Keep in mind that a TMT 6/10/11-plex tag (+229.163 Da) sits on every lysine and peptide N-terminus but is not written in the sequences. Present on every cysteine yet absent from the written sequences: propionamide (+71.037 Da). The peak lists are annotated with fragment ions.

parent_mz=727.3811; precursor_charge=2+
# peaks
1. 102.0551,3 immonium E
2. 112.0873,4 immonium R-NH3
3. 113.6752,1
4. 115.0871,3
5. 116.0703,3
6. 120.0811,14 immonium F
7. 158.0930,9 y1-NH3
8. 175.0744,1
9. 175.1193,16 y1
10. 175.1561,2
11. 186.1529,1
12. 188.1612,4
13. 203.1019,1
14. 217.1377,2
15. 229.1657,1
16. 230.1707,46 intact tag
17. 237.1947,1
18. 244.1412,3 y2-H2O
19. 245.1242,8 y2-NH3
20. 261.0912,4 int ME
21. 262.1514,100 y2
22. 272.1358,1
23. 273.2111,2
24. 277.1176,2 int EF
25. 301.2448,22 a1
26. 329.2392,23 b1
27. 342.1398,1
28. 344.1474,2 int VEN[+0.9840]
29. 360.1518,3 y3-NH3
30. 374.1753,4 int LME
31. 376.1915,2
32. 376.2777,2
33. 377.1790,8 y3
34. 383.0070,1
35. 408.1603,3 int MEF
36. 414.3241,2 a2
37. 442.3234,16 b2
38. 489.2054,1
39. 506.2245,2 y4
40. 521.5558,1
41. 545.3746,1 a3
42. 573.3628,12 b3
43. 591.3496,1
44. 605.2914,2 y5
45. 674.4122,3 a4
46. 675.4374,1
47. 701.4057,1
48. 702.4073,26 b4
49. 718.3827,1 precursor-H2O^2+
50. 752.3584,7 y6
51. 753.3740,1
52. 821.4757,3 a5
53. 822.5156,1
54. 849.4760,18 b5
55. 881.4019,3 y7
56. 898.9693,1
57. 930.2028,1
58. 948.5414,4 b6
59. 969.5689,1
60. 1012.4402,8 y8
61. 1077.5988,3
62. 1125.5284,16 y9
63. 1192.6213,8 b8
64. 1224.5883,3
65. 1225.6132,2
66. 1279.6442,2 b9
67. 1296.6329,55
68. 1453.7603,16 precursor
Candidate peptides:
- VLMEFVEN[+0.9840]SR, 0.99
Error: -0.6 ppm; Explained intensity: 80%; Backbone bonds with an ion: 9 of 9; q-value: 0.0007; Species: Mus musculus; Order not shown by the fragments: none

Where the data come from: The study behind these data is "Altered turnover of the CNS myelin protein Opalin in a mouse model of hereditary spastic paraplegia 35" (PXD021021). In terms of species, the sample is from Mus musculus. The sample: material: brain myelin; mixed conditions: wild type and FA2H knockout at 6, 13 and 17 months. The digestion used trypsin. The spectra were recorded on LTQ Orbitrap Velos. Fragment peaks have been charge-reduced to 1+ wherever their charge could be determined.